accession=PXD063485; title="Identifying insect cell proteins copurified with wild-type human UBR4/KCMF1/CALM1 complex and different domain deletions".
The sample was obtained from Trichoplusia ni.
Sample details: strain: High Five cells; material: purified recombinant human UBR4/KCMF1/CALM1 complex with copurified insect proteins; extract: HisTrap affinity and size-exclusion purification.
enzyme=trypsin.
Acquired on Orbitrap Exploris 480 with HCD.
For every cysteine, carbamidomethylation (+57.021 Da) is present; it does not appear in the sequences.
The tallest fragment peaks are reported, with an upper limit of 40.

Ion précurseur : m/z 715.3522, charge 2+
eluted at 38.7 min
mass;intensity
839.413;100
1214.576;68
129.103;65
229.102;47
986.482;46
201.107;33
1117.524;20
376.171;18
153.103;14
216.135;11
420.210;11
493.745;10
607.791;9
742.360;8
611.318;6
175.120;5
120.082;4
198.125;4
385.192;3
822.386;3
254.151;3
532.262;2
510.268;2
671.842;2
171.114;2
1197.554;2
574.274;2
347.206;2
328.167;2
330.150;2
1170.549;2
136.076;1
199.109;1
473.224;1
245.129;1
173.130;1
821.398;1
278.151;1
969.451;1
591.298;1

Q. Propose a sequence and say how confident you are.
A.
  SKPMFPMTYTAR, probability 99%

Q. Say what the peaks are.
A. 120.082 [imm(F)] | 136.076 [imm(Y)] | 175.120 [y1] | 198.125 [b2-H2O] | 199.109 [b2-NH3] | 201.107 [internal PM-CO] | 216.135 [b2] | 229.102 [internal PM] | 245.129 [internal FP] | 330.150 [internal PMT] | 347.206 [y3] | 376.171 [internal PMF] | 420.210 [y7++] | 473.224 [internal PMFP] | 493.745 [y8++] | 510.268 [y4] | 574.274 [b5-NH3] | 591.298 [b5] | 607.791 [y10++] | 611.318 [y5] | 671.842 [y11++] | 742.360 [y6] | 821.398 [y7-H2O] | 822.386 [y7-NH3] | 839.413 [y7] | 969.451 [y8-NH3] | 986.482 [y8] | 1117.524 [y9] | 1197.554 [y10-NH3] | 1214.576 [y10]

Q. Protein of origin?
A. Uncharacterized protein LOC113496765 (LOC113496765, A0A7E5VU75), residues 228 to 239; number of other genes with the same peptide: 1.

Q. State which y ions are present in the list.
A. y1, y3, y4, y5, y6, y7, y8, y9, y10 and y11.

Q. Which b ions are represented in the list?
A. b2 and b5.

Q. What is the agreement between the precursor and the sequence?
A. The calculated m/z is 715.3520, so the error is +0.3 ppm.